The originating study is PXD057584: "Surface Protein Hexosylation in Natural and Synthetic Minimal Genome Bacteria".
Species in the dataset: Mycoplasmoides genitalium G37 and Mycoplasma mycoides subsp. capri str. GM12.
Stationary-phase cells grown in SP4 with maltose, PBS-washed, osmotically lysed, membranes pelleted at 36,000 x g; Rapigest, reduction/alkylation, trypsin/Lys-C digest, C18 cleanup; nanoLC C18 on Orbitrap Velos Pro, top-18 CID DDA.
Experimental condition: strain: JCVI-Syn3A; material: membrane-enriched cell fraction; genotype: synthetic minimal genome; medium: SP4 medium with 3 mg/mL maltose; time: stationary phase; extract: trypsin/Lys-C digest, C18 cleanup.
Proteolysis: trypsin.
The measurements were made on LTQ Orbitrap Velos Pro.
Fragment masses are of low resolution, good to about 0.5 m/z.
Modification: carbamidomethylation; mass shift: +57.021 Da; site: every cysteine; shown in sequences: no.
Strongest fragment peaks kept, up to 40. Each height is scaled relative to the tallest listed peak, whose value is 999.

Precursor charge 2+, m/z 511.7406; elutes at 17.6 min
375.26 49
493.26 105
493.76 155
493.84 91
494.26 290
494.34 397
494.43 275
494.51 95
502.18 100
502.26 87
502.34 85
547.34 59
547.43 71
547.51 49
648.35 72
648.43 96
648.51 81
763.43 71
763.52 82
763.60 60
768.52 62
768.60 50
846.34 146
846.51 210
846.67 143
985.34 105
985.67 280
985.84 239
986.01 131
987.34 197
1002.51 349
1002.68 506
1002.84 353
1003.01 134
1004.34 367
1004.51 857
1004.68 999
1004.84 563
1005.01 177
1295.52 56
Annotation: y8-18 = 846.51 | y6 = 648.43 | y7 = 763.52 | y5 = 547.43
Top hit: TGTDTGDSIR - medium
Neutral mass: 1021.467 Da